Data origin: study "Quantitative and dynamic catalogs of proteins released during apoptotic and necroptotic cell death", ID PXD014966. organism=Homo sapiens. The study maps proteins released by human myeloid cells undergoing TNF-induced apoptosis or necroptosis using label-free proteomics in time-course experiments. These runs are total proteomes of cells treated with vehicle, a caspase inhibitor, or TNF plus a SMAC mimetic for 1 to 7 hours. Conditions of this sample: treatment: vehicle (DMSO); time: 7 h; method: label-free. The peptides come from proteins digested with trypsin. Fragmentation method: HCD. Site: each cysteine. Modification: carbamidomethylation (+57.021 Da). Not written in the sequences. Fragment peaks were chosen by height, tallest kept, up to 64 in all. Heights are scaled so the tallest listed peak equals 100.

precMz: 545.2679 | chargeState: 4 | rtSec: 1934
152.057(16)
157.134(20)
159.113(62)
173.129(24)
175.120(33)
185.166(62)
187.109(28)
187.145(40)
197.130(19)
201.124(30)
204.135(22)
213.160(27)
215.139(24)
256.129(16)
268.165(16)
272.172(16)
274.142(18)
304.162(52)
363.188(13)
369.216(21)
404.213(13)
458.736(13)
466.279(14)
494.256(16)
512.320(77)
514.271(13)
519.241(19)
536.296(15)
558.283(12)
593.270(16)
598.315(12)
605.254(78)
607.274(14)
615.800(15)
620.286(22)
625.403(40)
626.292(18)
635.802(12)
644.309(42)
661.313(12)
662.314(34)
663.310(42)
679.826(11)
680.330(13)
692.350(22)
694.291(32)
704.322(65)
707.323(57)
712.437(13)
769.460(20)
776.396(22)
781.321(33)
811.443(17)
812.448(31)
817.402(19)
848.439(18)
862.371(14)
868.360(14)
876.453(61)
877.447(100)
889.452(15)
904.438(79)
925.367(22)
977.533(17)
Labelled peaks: 187.109 is y2-NH3, 204.135 is y2, 404.213 is y4, 458.736 is b8²⁺, 494.256 is b9²⁺, 519.241 is y5, 558.283 is b10²⁺, 615.800 is b11²⁺, 620.286 is y6, 635.802 is b12-NH3²⁺, 644.309 is b12²⁺, 679.826 is b13²⁺, 680.330 is b13²⁺+i, 707.323 is y7
Sequences that fit:
  ADHLLHTQAQDGAISTDAEGK (near certain)
Formula: C90H144N28O35; Error: +3.5 ppm; Share of listed intensity explained: 16%; Backbone bonds with an ion: 11 of 20; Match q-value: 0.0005; Source protein: Tripeptidyl-peptidase 2 (TPP2, P29144); Residues: 1132-1152; Organism: Homo sapiens; Measured neutral mass: 2177.042 Da; Termini: one end was not made by the enzyme